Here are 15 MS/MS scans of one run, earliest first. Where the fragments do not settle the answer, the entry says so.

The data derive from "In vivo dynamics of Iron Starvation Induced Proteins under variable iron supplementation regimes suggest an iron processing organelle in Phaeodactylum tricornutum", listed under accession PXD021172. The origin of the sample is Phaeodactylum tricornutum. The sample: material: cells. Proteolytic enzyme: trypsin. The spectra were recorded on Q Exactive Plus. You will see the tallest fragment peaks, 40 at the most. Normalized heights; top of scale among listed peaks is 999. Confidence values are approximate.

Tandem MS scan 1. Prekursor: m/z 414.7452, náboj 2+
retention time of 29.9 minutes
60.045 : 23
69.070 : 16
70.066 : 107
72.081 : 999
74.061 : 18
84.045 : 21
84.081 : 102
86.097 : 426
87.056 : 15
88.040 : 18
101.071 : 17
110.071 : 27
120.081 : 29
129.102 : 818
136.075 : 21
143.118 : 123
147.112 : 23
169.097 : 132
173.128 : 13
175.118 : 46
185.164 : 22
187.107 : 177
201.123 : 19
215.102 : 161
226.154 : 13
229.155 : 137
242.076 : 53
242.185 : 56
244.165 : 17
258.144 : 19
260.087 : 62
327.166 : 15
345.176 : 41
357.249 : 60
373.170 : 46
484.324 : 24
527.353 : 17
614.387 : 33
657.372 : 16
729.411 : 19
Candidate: VDSGLKPL
ID confidence: more likely than not, 75%
Precursor neutral mass: 827.476 Da
Fragment annotation: 60.045 -> imm S | 70.066 -> imm P | 72.081 -> imm V | 84.081 -> imm K-NH3 | 86.097 -> imm L/I | 88.040 -> imm D | 187.107 -> a2+ | 215.102 -> b2+ | 226.154 -> int(KP) | 229.155 -> y2+ | 242.076 -> int(DSG-H2O) | 242.185 -> int(LK) | 258.144 -> int(SGL) | 260.087 -> int(DSG) | 357.249 -> y3+ | 373.170 -> int(DSGL) | 527.353 -> y5+ | 614.387 -> y6+ | 729.411 -> y7+

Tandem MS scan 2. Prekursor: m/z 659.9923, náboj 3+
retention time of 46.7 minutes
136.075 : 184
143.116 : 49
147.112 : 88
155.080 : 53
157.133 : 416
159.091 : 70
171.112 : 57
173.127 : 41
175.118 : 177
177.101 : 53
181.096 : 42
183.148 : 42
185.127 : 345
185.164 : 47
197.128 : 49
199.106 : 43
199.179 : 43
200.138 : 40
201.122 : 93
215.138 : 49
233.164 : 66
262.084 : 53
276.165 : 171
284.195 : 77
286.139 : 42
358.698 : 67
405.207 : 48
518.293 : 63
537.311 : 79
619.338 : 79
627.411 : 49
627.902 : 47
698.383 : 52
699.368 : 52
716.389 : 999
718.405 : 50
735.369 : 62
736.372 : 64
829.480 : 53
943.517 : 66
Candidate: AIVGEDTSNM[Oxidation]NLPTLETR as its M+1 isotope
ID confidence: almost certain, 99%
Monoisotopic mass: 1975.9521 Da; Matched intensity: 71%; Precursor neutral mass: 1976.955 Da (M+1 peak)
Fragment annotation: 157.133 -> a2+ | 171.112 -> int(PT-CO) | 175.118 -> y1+ | 181.096 -> int(PT-H2O) | 185.127 -> b2+ | 197.128 -> int(TL-H2O) | 199.106 -> int(PT) | 215.138 -> int(TL) | 262.084 -> int(NM[Oxidation]) | 276.165 -> y2+ | 284.195 -> b3+ | 286.139 -> int(VGE) | 358.698 -> y6++ | 405.207 -> y3+ | 518.293 -> y4+ | 619.338 -> y5+ | 698.383 -> y6-H2O+ | 699.368 -> y6-NH3+ | 716.389 -> y6+ | 829.480 -> y7+ | 943.517 -> y8+

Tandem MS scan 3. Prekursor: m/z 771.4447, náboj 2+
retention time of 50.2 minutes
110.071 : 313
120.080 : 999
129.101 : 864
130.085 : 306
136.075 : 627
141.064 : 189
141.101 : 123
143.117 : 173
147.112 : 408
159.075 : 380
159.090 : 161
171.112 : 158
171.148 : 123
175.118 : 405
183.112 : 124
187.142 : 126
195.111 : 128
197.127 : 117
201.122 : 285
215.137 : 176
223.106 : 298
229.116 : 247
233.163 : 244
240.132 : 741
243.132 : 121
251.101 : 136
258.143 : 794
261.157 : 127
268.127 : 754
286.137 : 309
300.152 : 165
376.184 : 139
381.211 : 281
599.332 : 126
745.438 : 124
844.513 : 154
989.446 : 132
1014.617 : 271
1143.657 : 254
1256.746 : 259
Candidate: E[Carbamidomethyl]VIEGIVKEELVK
ID confidence: about even, 60%
Also possible: [Carbamidomethyl]-EVIEGIVKEELVK - less likely, 5%
The peaks do not settle the modification site.
Precursor neutral mass: 1540.875 Da
Fragment annotation for the leading candidate: 129.101 -> y1-H2O+ | 130.085 -> y1-NH3+ | 147.112 -> y1+ | 159.075 -> a1+ | 258.143 -> a2+ | 268.127 -> b2-H2O+ | 286.137 -> b2+ | 300.152 -> int(IEG) | 381.211 -> b3-H2O+ | 599.332 -> y5-H2O+ | 745.438 -> y6+ | 844.513 -> y7+ | 1014.617 -> y9+ | 1143.657 -> y10+ | 1256.746 -> y11+

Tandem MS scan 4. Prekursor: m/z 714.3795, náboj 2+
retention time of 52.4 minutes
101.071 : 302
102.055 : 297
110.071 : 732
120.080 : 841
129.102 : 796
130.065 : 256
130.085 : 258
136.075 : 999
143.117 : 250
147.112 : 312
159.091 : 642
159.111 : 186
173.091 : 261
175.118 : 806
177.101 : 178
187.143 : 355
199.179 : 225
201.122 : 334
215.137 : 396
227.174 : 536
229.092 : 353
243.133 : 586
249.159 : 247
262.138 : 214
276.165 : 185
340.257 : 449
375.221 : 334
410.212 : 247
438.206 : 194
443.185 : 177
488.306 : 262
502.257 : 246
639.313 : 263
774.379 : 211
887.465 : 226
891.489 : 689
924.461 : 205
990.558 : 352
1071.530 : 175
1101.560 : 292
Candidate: IEIFWVHPETR as its M+1 isotope
ID confidence: almost certain, 99%
Monoisotopic mass: 1425.7405 Da; Matched intensity: 36%; Precursor neutral mass: 1426.744 Da (M+1 peak)
Fragment annotation: 102.055 -> imm E | 110.071 -> imm H | 120.080 -> imm F | 159.091 -> imm W | 175.118 -> y1+ | 215.137 -> a2+ | 243.133 -> b2+ | 276.165 -> y2+ | 502.257 -> y4+ | 639.313 -> y5+ | 924.461 -> y7+ | 1071.530 -> y8+

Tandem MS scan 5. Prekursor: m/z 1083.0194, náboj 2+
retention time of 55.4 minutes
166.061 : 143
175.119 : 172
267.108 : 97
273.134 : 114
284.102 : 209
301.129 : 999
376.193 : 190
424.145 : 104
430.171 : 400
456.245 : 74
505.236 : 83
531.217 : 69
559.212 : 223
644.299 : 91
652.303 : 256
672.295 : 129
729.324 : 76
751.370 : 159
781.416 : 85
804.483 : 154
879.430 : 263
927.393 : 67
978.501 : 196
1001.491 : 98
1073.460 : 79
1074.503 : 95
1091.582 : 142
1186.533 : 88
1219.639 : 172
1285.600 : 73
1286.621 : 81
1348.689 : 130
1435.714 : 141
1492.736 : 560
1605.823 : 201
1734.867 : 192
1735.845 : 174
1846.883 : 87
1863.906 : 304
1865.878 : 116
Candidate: YHEELGSEQLVQVFESNR as its M+1 isotope
ID confidence: almost certain, 99%
Monoisotopic mass: 2163.0233 Da; Matched intensity: 80%; Precursor neutral mass: 2164.024 Da (M+1 peak)
Fragment annotation: 175.119 -> y1+ | 267.108 -> int(HE) | 273.134 -> a2+ | 301.129 -> b2+ | 376.193 -> y3+ | 430.171 -> b3+ | 505.236 -> y4+ | 531.217 -> a4+ | 559.212 -> b4+ | 644.299 -> a5+ | 652.303 -> y5+ | 672.295 -> b5+ | 729.324 -> b6+ | 751.370 -> y6+ | 879.430 -> y7+ | 978.501 -> y8+ | 1073.460 -> b9+ | 1091.582 -> y9+ | 1186.533 -> b10+ | 1219.639 -> y10+ | 1285.600 -> b11+ | 1348.689 -> y11+ | 1435.714 -> y12+ | 1492.736 -> y13+ | 1605.823 -> y14+ | 1734.867 -> y15+ | 1846.883 -> y16-NH3+ | 1863.906 -> y16+

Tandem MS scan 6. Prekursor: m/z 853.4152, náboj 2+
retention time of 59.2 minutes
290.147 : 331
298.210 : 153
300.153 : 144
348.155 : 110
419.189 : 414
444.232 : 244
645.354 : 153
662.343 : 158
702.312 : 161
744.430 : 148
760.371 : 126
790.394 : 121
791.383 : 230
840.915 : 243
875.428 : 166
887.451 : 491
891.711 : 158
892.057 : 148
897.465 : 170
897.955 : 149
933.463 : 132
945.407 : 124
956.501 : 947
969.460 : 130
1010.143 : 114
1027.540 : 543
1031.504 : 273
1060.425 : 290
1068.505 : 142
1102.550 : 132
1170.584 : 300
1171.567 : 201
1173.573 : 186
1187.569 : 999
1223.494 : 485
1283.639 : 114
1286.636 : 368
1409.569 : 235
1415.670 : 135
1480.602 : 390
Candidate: AFAEVC[Carbamidomethyl]APDVLIEDR as its M+1 isotope
ID confidence: almost certain, 99%
Monoisotopic mass: 1703.8189 Da; Matched intensity: 44%; Precursor neutral mass: 1704.816 Da (M+1 peak)
Fragment annotation: 290.147 -> b3+ | 300.153 -> int(AEV) | 348.155 -> int(FAE) | 419.189 -> b4+ | 645.354 -> y5+ | 744.430 -> y6+ | 956.501 -> y8+ | 1027.540 -> y9+ | 1173.573 -> b11+ | 1187.569 -> y10+ | 1286.636 -> b12+ | 1415.670 -> b13+

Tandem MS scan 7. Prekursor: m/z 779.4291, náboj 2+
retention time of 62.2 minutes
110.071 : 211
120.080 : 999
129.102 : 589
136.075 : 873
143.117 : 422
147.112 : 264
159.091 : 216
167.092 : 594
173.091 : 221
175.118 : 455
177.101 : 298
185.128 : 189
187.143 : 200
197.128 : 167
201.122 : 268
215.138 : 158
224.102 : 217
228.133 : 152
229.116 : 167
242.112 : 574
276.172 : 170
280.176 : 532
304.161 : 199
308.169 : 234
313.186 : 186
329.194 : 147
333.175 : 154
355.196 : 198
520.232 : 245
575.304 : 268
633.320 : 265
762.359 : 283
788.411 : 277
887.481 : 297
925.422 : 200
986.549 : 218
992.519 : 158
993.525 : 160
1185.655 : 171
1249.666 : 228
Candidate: ASTIAQVVNVLEE[Carbamidomethyl]K
ID confidence: more likely than not, 70%
Precursor neutral mass: 1556.844 Da
Fragment annotation: 129.102 -> y1-H2O+ | 147.112 -> y1+ | 242.112 -> b3-H2O+ | 313.186 -> int(IAQ) | 333.175 -> y2+ | 355.196 -> b4-H2O+ | 575.304 -> y4+ | 788.411 -> y6+ | 887.481 -> y7+ | 986.549 -> y8+ | 1185.655 -> y10+

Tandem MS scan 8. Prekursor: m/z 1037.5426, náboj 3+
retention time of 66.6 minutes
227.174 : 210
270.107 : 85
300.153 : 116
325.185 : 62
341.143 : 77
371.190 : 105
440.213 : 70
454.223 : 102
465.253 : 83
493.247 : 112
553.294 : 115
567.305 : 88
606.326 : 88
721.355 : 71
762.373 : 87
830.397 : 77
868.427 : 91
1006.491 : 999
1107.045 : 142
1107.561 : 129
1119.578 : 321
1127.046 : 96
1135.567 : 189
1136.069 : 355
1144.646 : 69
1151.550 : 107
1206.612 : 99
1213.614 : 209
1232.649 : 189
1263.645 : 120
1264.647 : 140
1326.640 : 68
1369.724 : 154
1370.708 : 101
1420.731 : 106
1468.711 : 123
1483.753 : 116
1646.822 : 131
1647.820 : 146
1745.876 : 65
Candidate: ILADATVGVGPGANQVYNHLLPFGTTVNDR as its M+1 isotope
ID confidence: highly likely, 90%
Monoisotopic mass: 3108.5992 Da; Matched intensity: 64%; Precursor neutral mass: 3109.606 Da (M+1 peak)
Fragment annotation: 227.174 -> b2+ | 300.153 -> int(LAD) | 371.190 -> int(LADA) | 567.305 -> b6-H2O+ | 762.373 -> y7+ | 1006.491 -> y9+ | 1107.045 -> y20++ | 1119.578 -> y10+ | 1127.046 -> y21-NH3++ | 1135.567 -> y21++ | 1136.069 -> y21++ isotope | 1213.614 -> y23++ | 1232.649 -> y11+ | 1369.724 -> y12+ | 1483.753 -> y13+ | 1646.822 -> y14+ | 1647.820 -> y14+ isotope | 1745.876 -> y15+

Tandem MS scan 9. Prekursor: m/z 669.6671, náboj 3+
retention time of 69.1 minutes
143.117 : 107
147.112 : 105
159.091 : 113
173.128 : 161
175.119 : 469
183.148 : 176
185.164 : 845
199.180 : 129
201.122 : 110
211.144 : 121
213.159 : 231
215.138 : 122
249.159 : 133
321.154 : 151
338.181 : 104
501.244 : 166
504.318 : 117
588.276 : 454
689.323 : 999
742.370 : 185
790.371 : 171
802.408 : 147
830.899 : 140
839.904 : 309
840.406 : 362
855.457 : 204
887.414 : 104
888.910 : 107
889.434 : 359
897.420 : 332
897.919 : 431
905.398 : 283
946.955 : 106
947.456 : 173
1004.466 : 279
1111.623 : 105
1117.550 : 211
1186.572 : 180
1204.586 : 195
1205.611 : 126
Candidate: IVDEREIFDSLTSYYR as its M+1 isotope
ID confidence: almost certain, 99%
Monoisotopic mass: 2004.9793 Da; Matched intensity: 81%; Precursor neutral mass: 2005.979 Da (M+1 peak)
Fragment annotation: 173.128 -> int(SL-CO) | 175.119 -> y1+ | 185.164 -> a2+ | 201.122 -> int(SL) | 213.159 -> b2+ | 215.138 -> int(LT) | 321.154 -> y2-NH3+ | 338.181 -> y2+ | 501.244 -> y3+ | 588.276 -> y4+ | 689.323 -> y5+ | 742.370 -> b6+ | 802.408 -> y6+ | 830.899 -> y13-H2O++ | 839.904 -> y13++ | 840.406 -> y13++ isotope | 855.457 -> b7+ | 888.910 -> y14-NH3++ | 889.434 -> y7+ | 897.420 -> y14++ | 897.919 -> y14++ isotope | 946.955 -> y15++ | 947.456 -> y15++ isotope | 1004.466 -> y8+ | 1117.550 -> b9+ | 1186.572 -> b10-H2O+ | 1204.586 -> b10+

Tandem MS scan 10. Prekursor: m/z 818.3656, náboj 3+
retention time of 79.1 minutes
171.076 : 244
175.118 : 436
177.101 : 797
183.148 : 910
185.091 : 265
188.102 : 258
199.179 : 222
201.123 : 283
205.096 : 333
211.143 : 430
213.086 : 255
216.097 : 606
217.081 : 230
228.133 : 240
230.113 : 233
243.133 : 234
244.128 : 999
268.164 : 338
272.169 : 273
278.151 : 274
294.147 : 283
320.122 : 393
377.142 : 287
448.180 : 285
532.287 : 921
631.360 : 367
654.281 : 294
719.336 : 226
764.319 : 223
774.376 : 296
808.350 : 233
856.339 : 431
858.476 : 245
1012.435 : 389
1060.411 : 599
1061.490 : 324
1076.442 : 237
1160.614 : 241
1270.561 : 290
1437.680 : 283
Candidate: NTGGYVGDVGFDPLGFSDNFDMK as its M+1 isotope
ID confidence: highly likely, 90%
Monoisotopic mass: 2451.0689 Da; Matched intensity: 20%; Precursor neutral mass: 2452.075 Da (M+1 peak)
Fragment annotation: 188.102 -> a2+ | 216.097 -> b2+ | 278.151 -> y2+ | 654.281 -> y5+ | 764.319 -> b8+ | 856.339 -> y7+ | 1060.411 -> y9+ | 1270.561 -> y11+

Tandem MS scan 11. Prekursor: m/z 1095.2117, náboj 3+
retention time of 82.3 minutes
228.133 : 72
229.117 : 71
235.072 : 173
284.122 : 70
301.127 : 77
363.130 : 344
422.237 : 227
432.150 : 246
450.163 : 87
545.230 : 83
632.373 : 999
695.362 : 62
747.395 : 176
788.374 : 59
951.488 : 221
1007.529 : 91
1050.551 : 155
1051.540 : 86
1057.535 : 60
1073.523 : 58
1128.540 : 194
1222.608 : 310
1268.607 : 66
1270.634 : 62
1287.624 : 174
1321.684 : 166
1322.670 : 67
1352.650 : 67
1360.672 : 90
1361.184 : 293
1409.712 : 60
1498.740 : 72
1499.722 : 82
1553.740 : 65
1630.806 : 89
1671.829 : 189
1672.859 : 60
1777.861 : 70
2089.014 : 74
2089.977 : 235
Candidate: M[Oxidation]SQSLPFMERPAALDGTLVGDVGFDPLGFAK as its M+1 isotope
ID confidence: highly likely, 90%
Monoisotopic mass: 3281.6101 Da; Matched intensity: 64%; Precursor neutral mass: 3282.613 Da (M+1 peak)
Fragment annotation: 229.117 -> int(LD) | 235.072 -> b2+ | 363.130 -> b3+ | 422.237 -> y4+ | 432.150 -> b4-H2O+ | 450.163 -> b4+ | 545.230 -> b5-H2O+ | 632.373 -> y6+ | 747.395 -> y7+ | 788.374 -> b14++ | 951.488 -> y9+ | 1050.551 -> y10+ | 1222.608 -> y12+ | 1268.607 -> b24++ | 1321.684 -> y13+ | 1360.672 -> y26++ | 1361.184 -> y26++ isotope

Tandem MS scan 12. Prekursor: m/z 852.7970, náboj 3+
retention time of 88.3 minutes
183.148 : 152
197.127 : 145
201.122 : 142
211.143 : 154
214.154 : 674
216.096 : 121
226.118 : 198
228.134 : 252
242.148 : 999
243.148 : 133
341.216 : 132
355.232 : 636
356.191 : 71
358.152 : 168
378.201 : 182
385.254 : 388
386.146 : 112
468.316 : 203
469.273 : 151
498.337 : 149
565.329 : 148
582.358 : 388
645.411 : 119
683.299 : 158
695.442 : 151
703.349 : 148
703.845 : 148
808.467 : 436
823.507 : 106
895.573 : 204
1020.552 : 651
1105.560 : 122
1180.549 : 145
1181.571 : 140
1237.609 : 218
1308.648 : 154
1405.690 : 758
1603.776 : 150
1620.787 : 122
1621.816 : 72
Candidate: [Carbamidomethyl]-IALLGGLQINTPAGC[Carbamidomethyl]PDYFLPLR
ID confidence: more likely than not, 75%
Precursor neutral mass: 2555.369 Da
Fragment annotation: 183.148 -> int(LP-CO) | 211.143 -> int(LP) | 214.154 -> a2+ | 216.096 -> int(NT) | 226.118 -> int(PAG) | 228.134 -> int(IN) | 242.148 -> b2+ | 341.216 -> int(LLGG) | 355.232 -> b3+ | 356.191 -> int(QIN) | 385.254 -> y3+ | 386.146 -> int(PAGC[Carbamidomethyl]) | 468.316 -> b4+ | 469.273 -> int(LQIN) | 498.337 -> y4+ | 582.358 -> b6+ | 645.411 -> y5+ | 695.442 -> b7+ | 703.349 -> y12++ | 703.845 -> y12++ isotope | 808.467 -> y6+ | 823.507 -> b8+ | 1020.552 -> y8+ | 1237.609 -> y10+ | 1308.648 -> y11+ | 1405.690 -> y12+ | 1603.776 -> y14-NH3+ | 1620.787 -> y14+

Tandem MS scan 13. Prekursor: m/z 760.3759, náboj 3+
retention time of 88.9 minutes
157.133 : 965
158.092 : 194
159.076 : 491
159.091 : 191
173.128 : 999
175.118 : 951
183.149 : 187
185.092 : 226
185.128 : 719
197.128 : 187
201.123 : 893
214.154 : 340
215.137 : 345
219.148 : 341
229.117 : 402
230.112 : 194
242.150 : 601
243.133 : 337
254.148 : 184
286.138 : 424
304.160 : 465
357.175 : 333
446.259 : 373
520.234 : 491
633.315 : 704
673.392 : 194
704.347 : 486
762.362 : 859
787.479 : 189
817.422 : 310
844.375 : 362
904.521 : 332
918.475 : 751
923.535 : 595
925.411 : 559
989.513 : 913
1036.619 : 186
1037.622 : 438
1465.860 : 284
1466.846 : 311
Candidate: SLLNDGDFENALATIEEGIEK as its M+1 isotope
ID confidence: highly likely, 90%
Monoisotopic mass: 2277.1012 Da; Matched intensity: 28%; Precursor neutral mass: 2278.106 Da (M+1 peak)
Fragment annotation: 173.128 -> a2+ | 201.123 -> b2+ | 446.259 -> y4+ | 704.347 -> y6+ | 817.422 -> y7+ | 844.375 -> b8-H2O+ | 918.475 -> y8+ | 989.513 -> y9+

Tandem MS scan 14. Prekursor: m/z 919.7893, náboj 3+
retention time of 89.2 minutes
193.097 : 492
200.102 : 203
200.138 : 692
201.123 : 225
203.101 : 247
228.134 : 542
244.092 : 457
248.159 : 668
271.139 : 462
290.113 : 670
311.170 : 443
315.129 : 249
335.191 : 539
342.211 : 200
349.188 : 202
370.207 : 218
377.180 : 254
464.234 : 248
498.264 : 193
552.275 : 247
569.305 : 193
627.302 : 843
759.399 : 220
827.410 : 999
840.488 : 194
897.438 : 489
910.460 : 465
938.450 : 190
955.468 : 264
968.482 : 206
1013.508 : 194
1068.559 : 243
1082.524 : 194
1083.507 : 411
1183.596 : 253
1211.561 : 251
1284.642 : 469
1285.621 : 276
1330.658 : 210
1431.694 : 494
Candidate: VGNVQAAEQADQLFSELQSLYESTK as its M+2 isotope
ID confidence: almost certain, 99%
Monoisotopic mass: 2754.3348 Da; Matched intensity: 67%; Precursor neutral mass: 2756.346 Da (M+2 peak)
Fragment annotation: 200.102 -> int(QA) | 200.138 -> int(VQ-CO) | 201.123 -> int(SL) | 228.134 -> int(VQ) | 244.092 -> int(DQ) | 248.159 -> y2+ | 271.139 -> b3+ | 315.129 -> int(QAD) | 335.191 -> y3+ | 342.211 -> a4+ | 370.207 -> b4+ | 464.234 -> y4+ | 498.264 -> b5+ | 552.275 -> b6-NH3+ | 569.305 -> b6+ | 627.302 -> y5+ | 827.410 -> y7+ | 897.438 -> b9+ | 938.450 -> y8-NH3+ | 955.468 -> y8+ | 968.482 -> b10+ | 1068.559 -> y9+ | 1083.507 -> b11+ | 1211.561 -> b12+ | 1431.694 -> y12+

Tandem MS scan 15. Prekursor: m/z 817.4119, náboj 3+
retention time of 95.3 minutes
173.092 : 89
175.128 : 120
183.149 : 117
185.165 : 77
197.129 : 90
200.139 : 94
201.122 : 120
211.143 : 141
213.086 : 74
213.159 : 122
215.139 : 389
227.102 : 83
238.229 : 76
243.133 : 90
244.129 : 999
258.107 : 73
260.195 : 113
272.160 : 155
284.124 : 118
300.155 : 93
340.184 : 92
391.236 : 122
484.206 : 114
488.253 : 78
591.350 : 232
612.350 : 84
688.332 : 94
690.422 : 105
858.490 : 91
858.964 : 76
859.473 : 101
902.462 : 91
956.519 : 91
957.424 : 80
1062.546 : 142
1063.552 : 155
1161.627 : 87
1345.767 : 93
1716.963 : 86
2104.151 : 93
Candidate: EATEAVC[Carbamidomethyl]TELALVDQEVSLMLK as its M+1 isotope
ID confidence: highly likely, 90%
Monoisotopic mass: 2448.2128 Da; Matched intensity: 26%; Precursor neutral mass: 2449.214 Da (M+1 peak)
Fragment annotation: 173.092 -> a2+ | 260.195 -> y2+ | 284.124 -> b3-H2O+ | 300.155 -> int(EAV) | 391.236 -> y3+ | 484.206 -> b5-H2O+ | 591.350 -> y5+ | 690.422 -> y6+ | 1062.546 -> y9+ | 1063.552 -> y9+ isotope | 1161.627 -> y10+